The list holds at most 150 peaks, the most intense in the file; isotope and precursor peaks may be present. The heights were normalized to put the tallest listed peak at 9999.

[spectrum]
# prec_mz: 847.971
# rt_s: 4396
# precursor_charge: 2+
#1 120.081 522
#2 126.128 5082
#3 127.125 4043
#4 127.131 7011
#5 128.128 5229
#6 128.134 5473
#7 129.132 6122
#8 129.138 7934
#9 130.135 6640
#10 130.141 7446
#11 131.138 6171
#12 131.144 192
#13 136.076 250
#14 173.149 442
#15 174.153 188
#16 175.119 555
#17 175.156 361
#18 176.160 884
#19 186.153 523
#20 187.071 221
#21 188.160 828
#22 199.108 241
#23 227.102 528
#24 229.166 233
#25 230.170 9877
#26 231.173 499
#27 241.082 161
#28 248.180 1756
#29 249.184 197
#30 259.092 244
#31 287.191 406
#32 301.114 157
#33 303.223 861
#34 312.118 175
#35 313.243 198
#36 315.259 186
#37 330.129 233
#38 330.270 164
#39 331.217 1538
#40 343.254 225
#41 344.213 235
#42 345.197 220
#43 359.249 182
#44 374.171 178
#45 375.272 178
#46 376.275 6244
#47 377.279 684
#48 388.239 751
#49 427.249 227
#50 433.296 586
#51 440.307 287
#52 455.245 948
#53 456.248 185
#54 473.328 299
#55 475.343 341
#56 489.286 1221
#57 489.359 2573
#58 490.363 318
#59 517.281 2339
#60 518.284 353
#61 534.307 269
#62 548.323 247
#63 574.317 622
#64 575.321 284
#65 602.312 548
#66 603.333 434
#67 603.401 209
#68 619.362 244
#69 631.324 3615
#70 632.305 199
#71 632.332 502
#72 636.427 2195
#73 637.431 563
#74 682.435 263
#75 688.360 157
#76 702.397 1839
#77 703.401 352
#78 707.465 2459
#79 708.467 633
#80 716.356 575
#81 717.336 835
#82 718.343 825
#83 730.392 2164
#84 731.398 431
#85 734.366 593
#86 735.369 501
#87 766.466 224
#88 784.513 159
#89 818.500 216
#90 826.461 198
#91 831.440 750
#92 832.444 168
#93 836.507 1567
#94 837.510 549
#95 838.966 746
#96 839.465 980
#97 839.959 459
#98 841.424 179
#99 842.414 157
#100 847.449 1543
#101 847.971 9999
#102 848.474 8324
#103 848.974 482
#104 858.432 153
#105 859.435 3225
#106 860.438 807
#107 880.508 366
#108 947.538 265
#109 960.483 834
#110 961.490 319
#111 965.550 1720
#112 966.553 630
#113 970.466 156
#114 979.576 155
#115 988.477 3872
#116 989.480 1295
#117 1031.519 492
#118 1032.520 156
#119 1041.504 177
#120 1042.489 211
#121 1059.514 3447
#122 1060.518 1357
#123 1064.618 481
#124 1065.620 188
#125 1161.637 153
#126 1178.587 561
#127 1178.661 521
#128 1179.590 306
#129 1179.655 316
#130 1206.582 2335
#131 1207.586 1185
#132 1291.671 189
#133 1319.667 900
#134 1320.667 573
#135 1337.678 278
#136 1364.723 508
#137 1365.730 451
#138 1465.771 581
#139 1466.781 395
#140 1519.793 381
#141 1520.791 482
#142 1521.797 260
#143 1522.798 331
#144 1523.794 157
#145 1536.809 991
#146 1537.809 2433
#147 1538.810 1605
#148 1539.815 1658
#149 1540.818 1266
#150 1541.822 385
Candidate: [TMT6plex]-TGENVEEAFLK[TMT6plex] (very strong)
Theoretical neutral mass: 1693.9292 Da | Cleavages seen: 10 of 10 | Precursor neutral mass: 1693.927 Da | Order not fixed by the main ion series: none
Peak identities: imm F 120.081, tag reporter 126.128, tag reporter 127.125, tag reporter 127.131, tag reporter 128.128, tag reporter 128.134, tag reporter 129.132, tag reporter 129.138, tag reporter 130.135, tag reporter 130.141, tag reporter 131.138, tag reporter 131.144, internal GE 187.071, cleaved tag 230.170, cleaved tag iso1 231.173, internal EE-18 241.082, internal EE 259.092, internal GEN 301.114, a1 303.223, internal EEA-18 312.118, internal EEA 330.129, b1 331.217, y1-17 359.249, y1 376.275, y1 iso1 377.279, b2 388.239, a3 489.286, y2 489.359, y2 iso1 490.363, b3 517.281, b3 iso1 518.284, a4 603.333, b4 631.324, b4 iso1 632.332, y3 636.427, y3 iso1 637.431, a5 702.397, a5 iso1 703.401, y4 707.465, y4 iso1 708.467, b5 730.392, b5 iso1 731.398, y5-18 818.500, a6 831.440, a6 iso1 832.444, y5 836.507, y5 iso1 837.510, precursor-18(2+) 838.966, precursor-17(2+) 839.465, precursor-17(2+) iso1 839.959, b6-18 841.424, b6-17 842.414, precursor(2+) 847.971, precursor(2+) iso1 848.474, precursor(2+) iso2 848.974, b6 859.435, b6 iso1 860.438, y6-18 947.538, a7 960.483, a7 iso1 961.490, y6 965.550, y6 iso1 966.553, b7-18 970.466, b7 988.477, b7 iso1 989.480, a8 1031.519, a8 iso1 1032.520, b8-18 1041.504, b8-17 1042.489, b8 1059.514, b8 iso1 1060.518, y7 1064.618, y7 iso1 1065.620, y8-17 1161.637, a9 1178.587, y8 1178.661, a9 iso1 1179.590, y8 iso1 1179.655, b9 1206.582, b9 iso1 1207.586, a10 1291.671, b10 1319.667, b10 iso1 1320.667, y10 1364.723, y10 iso1 1365.730

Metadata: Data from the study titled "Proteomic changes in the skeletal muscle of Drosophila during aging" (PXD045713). The sample originates from Drosophila melanogaster. Experimental condition: run type: fraction series; strain: w1118; material: thorax (skeletal muscle), male; mixed conditions: age 1 week and 8 weeks; fraction: 9. Enzyme used for proteolysis: trypsin. The spectra come from Orbitrap Fusion, and fragmentation was by HCD.